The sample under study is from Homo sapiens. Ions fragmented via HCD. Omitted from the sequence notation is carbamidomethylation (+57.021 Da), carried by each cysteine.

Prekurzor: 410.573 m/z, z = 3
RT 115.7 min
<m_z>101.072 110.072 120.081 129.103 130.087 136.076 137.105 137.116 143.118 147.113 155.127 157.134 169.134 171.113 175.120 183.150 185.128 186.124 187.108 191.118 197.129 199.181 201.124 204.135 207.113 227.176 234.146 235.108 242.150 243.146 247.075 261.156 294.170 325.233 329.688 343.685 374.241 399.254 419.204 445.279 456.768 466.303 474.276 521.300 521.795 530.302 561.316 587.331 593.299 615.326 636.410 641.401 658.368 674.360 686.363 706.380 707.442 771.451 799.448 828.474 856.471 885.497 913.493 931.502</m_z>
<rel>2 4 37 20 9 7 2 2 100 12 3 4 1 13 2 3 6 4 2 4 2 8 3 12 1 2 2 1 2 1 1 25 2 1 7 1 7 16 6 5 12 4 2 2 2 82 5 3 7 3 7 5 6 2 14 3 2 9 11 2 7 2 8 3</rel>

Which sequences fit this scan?
* GIFDRPVAIGGK [99%]

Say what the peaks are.
imm F 120.081
y1-18 129.103
y1-17 130.087
a2 143.118
y1 147.113
int. AI-28 157.134
int. PV-28 169.134
b2 171.113
int. AI 185.128
y2-18 186.124
y2-17 187.108
int. PV 197.129
y2 204.135
int. AIG 242.150
y3-18 243.146
y3 261.156
b6^2+ 343.685
y4 374.241
y8^2+ 399.254
int. FDR 419.204
y5 445.279
y9^2+ 456.768
y10-18^2+ 521.300
y10^2+ 530.302
y7 641.401
a6 658.368
b6 686.363
a8 828.474
b8 856.471

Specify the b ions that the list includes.
b2, b6 and b8.

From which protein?
Dihydrolipoyllysine-residue succinyltransferase component of 2-oxoglutarate dehydrogenase complex, mitochondrial (DLST, P36957), residues 398 to 409.